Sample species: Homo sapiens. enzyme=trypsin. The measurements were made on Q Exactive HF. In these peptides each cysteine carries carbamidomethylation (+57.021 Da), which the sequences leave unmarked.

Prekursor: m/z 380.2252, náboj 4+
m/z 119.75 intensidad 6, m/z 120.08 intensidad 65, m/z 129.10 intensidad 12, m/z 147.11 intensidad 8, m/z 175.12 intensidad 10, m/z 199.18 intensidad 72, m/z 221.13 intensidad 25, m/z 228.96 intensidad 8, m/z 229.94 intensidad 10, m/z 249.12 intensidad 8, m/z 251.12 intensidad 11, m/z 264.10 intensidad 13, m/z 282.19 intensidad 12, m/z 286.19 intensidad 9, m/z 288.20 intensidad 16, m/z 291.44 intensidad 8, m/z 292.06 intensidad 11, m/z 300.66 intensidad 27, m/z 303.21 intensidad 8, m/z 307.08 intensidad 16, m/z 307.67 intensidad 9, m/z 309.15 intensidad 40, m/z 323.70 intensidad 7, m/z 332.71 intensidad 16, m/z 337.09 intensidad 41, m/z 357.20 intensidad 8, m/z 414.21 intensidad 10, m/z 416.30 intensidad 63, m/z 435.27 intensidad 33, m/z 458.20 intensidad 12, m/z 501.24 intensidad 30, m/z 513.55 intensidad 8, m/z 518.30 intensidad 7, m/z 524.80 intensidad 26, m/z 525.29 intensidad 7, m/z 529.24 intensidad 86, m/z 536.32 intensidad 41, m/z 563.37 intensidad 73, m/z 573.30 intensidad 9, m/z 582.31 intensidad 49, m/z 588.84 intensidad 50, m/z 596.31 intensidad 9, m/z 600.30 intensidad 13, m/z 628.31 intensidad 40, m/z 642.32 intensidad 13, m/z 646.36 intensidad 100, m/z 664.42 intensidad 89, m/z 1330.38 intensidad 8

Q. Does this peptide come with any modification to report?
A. No modification to report.

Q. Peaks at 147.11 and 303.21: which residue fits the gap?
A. The spacing comes out at 156.10. That corresponds to arginine (R), residue mass 156.10.

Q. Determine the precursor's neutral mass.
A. 1516.872 Da, from (m/z − 1.00728) × 4.

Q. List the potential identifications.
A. LIDGREAVTFLRK - very strong, 99%

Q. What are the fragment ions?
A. 646.36 (y11++), 664.42 (y5), 563.37 (y4), 199.18 (a2), 120.08 (F immonium), 416.30 (y3), 588.84 (y10++), 221.13 (internal TF-CO), 332.71 (y5++), 458.20 (internal DGRE), 129.10 (y1-H2O), 282.19 (y4++), 414.21 (internal GREA), 286.19 (y2-NH3), 249.12 (internal TF), 147.11 (y1), 303.21 (y2), 323.70 (y5-H2O++)